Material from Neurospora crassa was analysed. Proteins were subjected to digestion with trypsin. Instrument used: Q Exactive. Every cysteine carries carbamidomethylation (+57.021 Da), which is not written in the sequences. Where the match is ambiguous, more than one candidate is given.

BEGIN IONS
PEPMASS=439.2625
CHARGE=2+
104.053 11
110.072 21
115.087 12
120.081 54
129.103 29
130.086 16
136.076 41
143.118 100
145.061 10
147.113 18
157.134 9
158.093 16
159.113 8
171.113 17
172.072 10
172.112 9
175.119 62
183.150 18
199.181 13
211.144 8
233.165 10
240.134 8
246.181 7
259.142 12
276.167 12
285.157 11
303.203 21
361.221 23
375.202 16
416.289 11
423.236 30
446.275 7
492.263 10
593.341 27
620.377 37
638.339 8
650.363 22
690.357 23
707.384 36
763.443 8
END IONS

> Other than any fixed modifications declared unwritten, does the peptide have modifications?
No, none to report.

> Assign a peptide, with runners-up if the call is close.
{"SGIGFIGVK": "very strong, 99%"}

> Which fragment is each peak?
y1 147.113
y2 246.181
y3 303.203
y4 416.289
y6 620.377
b2 145.061
y1-18 129.103
y1-17 130.086
b3-18 240.134
int(GIGF) 375.202
F immonium 120.081